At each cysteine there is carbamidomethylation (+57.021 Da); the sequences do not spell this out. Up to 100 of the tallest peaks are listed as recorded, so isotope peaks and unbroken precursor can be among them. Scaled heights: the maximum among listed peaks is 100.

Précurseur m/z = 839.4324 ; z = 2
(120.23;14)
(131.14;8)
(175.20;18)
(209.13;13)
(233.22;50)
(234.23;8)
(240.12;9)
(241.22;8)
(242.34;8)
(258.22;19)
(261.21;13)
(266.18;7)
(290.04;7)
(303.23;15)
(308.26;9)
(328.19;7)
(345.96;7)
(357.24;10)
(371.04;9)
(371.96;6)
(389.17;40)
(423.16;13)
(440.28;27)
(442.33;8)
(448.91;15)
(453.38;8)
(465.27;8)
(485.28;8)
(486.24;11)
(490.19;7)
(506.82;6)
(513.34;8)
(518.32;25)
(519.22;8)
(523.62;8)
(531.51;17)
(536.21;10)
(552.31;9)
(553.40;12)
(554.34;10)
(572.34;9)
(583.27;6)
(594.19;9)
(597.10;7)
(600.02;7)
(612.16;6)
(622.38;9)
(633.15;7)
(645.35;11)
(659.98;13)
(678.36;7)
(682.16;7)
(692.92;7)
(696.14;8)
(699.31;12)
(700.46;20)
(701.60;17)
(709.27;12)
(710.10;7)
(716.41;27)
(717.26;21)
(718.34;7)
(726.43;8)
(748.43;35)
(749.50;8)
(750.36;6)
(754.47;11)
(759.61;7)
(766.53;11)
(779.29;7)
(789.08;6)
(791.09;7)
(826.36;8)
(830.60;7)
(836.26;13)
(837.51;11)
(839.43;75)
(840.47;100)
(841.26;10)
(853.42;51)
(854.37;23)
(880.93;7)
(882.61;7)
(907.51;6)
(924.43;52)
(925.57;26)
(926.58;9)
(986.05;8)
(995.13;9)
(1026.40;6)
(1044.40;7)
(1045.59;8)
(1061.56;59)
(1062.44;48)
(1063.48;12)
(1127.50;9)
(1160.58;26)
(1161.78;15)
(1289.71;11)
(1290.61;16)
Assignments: 175.20 [y1 +R]; 303.23 [y2 +Q]; 440.28 [y3 +H]; 553.40 [y4 +L]; 716.41 [y5 +Y]; 853.42 [y6 +H]; 924.43 [y7 +A]; 1061.56 [y8 +H]; 531.51 [y8++]; 1160.58 [y9 +V]; 1289.71 [y10 +E]; 645.35 [y10++]; 261.21 [b2 +FI]; 389.17 [b3 +Q]; 518.32 [b4 +E]; 754.47 [b6 +VH]; 907.51 [y7-NH3]; 233.22 [a2]; 490.19 [a4]; 830.60 [prec-H2O++]; 519.22 [b4 M+1]; 854.37 [y6 M+1]; 925.57 [y7 M+1]; 1062.44 [y8 M+1]; 1161.78 [y9 M+1]
Leading candidate: FIQEVHAHYLHQR
Est. probability: 0.99
Alternatives: none close
Chemical formula: C77H112N24O19
Calculated mass: 1676.8536 Da
Precursor mass error: -2.0 ppm
Cleavages seen: 11 of 12
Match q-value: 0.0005
Source protein: Tyrosine-protein phosphatase non-receptor type 23 (PTPN23, Q9H3S7)
Residues: 1370-1382
Precursor neutral mass: 1676.850 Da

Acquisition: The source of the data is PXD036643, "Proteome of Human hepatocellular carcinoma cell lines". The specimen is from Homo sapiens. Sample conditions: run type: fraction series; strain: HCCLM3; material: cultured cells; health: hepatocellular carcinoma; medium: DMEM with 10% fetal bovine serum; extract: whole-cell lysate tryptic peptides, high-pH reversed-phase fractionated; fraction: 6. The protein sample was treated with trypsin for digestion. Precursors were fragmented using HCD; instrument: Q Exactive HF. Fragments were measured at unit resolution, so match them within 0.5 m/z.